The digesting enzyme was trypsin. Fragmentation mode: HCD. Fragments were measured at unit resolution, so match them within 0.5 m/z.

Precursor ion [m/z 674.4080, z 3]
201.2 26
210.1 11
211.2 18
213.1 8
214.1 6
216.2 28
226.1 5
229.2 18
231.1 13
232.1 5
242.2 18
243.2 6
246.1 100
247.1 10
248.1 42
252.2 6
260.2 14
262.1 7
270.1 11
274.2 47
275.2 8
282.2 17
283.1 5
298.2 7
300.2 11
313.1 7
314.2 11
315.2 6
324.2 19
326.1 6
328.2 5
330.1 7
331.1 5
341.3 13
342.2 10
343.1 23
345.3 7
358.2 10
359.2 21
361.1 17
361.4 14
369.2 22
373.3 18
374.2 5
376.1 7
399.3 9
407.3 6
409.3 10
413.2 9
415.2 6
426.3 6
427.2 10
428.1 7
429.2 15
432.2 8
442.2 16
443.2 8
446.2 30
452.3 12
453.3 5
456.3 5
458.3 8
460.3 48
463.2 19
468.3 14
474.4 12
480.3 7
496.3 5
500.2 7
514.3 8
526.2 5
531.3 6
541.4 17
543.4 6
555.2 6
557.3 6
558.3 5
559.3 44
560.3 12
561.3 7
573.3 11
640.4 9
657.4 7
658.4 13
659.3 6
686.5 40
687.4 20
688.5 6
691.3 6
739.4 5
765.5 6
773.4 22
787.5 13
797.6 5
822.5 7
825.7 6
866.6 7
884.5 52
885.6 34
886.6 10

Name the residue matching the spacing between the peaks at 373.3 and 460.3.
The gap is 87.0, which matches serine (S), residue mass 87.0.

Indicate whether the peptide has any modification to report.
Yes. Modification(s): carbamidomethylation on C1.

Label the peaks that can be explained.
y2 260.2, y3 361.4, y4 474.4, y6 686.5, y7 787.5, y8 884.5, b2 274.2, b3 373.3, b4 460.3, b5 573.3, y2-H2O 242.2, y8-H2O 866.6, b4-H2O 442.2, b7-NH3 797.6, a2 246.1, a3 345.3, b3 13C 374.2, y6 13C 687.4, y8 13C 885.6

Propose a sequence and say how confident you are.
C(cam)LVSILKPLLPTPDLTLK, probability 0.99

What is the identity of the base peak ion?
m/z 246.1 = a2; the first 2 residues (CL), charge 1+, minus CO.

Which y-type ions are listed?
y2, y3, y4, y6, y7 and y8.

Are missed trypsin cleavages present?
No, none.